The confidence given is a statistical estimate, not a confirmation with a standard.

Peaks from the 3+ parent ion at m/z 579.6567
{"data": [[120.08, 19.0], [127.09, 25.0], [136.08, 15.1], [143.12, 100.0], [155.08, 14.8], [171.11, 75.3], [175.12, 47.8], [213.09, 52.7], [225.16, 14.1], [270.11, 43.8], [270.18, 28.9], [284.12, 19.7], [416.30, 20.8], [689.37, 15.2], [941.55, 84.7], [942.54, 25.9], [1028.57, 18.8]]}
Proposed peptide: GLVVGPDASPAELDKLR
Chance of being right: 90%
Modifications: none; Chemical formula: C76H129N21O25; Calculated monoisotopic mass: 1735.9468 Da; Explained intensity: 86%; Backbone bonds with an ion: 6 of 16; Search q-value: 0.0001
Interpreted peaks:
- 127.09: int. GP-CO
- 143.12: a2
- 155.08: int. GP
- 171.11: b2
- 175.12: y1
- 213.09: int. PD
- 270.11: int. GPD
- 270.18: b3
- 284.12: int. PDA
- 416.30: y3
- 941.55: y8
- 1028.57: y9

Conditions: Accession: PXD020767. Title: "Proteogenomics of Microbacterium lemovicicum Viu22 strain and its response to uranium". The sample was prepared from Microbacterium sp. LEw-1055. The protease here was trypsin. Spectra from Q Exactive HF.